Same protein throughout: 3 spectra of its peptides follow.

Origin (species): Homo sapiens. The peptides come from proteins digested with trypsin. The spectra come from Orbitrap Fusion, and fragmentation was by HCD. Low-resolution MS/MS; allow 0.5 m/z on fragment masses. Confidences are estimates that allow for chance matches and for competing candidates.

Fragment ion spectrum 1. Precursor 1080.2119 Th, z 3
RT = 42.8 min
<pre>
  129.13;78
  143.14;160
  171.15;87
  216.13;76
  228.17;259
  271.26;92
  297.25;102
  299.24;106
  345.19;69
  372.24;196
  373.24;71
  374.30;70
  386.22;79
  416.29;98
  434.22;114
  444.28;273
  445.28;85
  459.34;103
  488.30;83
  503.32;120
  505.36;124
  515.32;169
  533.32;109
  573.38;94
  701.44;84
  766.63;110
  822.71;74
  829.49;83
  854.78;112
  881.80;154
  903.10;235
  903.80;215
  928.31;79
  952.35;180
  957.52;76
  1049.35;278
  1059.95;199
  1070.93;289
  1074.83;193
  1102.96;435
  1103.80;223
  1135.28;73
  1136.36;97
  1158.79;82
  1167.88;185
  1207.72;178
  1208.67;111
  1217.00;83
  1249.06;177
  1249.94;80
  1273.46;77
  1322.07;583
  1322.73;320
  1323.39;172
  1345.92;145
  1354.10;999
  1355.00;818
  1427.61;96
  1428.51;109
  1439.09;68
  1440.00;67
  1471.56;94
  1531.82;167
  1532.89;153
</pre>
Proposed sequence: AVGASFPLYEPAKM(+15.99)KTPVQYSQQQNSPQK
Est. probability: 99%
Fragment matches:
129.13	y1-H2O
143.14	a2
171.15	b2
228.17	b3
271.26	a4
299.24	b4
372.24	y3
373.24	y3 isotope
386.22	b5
459.34	y4
505.36	a6
515.32	b6-H2O
533.32	b6
573.38	y5
701.44	y6
766.63	y13^2+
829.49	y7
854.78	b16^2+
903.10	b17^2+ or y23^3+
957.52	y8
1102.96	y19^2+
1207.72	y10
1208.67	y10 isotope
1249.06	y21^2+
1354.10	y23^2+
1427.61	y24^2+
1531.82	y13
1532.89	y13 isotope

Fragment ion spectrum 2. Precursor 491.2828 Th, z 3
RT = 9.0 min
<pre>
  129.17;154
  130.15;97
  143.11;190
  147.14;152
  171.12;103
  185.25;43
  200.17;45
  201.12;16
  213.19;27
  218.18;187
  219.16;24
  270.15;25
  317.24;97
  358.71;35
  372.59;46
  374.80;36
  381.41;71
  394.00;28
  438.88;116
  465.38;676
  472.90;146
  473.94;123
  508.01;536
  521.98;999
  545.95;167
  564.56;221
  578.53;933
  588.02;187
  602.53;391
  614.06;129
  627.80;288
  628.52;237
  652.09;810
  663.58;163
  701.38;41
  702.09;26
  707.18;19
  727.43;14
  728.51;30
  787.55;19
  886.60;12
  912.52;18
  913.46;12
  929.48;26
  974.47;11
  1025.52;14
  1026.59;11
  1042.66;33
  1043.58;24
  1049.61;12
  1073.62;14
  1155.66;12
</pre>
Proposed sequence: RRSGASEANLIVAK
Est. probability: 99%
Fragment matches:
129.17	a1 or y1-H2O
147.14	y1
200.17	y2-H2O
218.18	y2
317.24	y3
372.59	b7^2+
465.38	b9^2+
472.90	y9^2+
508.01	y10^2+
521.98	b10^2+
578.53	b11^2+
627.80	b12^2+
663.58	b13^2+
728.51	y7
929.48	b9
1042.66	b10
1043.58	b10 isotope
1155.66	b11

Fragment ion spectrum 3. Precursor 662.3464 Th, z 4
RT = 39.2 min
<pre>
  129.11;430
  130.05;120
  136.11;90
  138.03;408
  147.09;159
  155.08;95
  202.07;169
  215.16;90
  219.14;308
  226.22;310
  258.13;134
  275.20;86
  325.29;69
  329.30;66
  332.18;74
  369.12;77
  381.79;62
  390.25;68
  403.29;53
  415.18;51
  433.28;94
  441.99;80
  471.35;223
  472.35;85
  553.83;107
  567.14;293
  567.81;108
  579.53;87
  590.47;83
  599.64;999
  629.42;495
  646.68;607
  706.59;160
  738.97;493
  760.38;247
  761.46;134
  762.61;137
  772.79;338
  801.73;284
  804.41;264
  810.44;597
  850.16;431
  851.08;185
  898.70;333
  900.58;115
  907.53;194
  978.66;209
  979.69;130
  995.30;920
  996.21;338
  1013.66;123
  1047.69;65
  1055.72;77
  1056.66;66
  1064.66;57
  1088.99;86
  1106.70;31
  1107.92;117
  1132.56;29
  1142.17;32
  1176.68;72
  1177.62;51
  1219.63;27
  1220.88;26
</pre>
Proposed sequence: AM(+15.99)LTPKPAGGDEKDIKAFMGTPVQK
Est. probability: 99%
Fragment matches:
129.11	y1-H2O
147.09	y1
219.14	b2
258.13	y2-NH3
275.20	y2
332.18	b3
415.18	b4-H2O
433.28	b4
471.35	y4
472.35	y4 isotope
553.83	y10^2+
629.42	y6
706.59	y20^3+
738.97	y21^3+
760.38	y7
761.46	y7 isotope
772.79	y22^3+
810.44	y23^3+
907.53	y8
978.66	y9
979.69	y9 isotope
995.30	y19^2+
1055.72	b11
1088.99	b21^2+
1106.70	y10
1107.92	y21^2+
1219.63	y11

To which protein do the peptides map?
Proliferation marker protein Ki-67 (MKI67, P46013).